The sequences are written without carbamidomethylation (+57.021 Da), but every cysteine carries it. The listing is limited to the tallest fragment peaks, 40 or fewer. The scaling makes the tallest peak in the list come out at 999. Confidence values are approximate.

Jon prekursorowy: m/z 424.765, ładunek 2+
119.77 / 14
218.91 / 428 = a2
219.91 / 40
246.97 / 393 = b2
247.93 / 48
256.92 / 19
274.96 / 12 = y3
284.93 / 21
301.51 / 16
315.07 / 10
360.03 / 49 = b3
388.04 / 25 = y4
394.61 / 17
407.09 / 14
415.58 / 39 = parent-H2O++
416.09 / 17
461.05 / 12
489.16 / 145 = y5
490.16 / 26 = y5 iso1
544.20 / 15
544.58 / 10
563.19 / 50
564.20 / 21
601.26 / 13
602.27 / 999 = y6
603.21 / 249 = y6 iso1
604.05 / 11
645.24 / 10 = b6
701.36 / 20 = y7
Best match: FVITLAGK
Conf.: confident
Mods: none; Matched intensity: 87%; Cleavages seen: 6 of 7; Precursor neutral mass: 847.515 Da

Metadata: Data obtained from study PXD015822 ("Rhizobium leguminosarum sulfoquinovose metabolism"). Sample source (organism): Rhizobium cf. leguminosarum. Recorded for this sample: material: whole cell lysate; treatment: sulfoquinovose. Cleaved with trypsin. The measurements used LTQ Orbitrap Elite as the mass spectrometer and CID for fragmentation. MS2 resolution: low (0.5 m/z tolerance).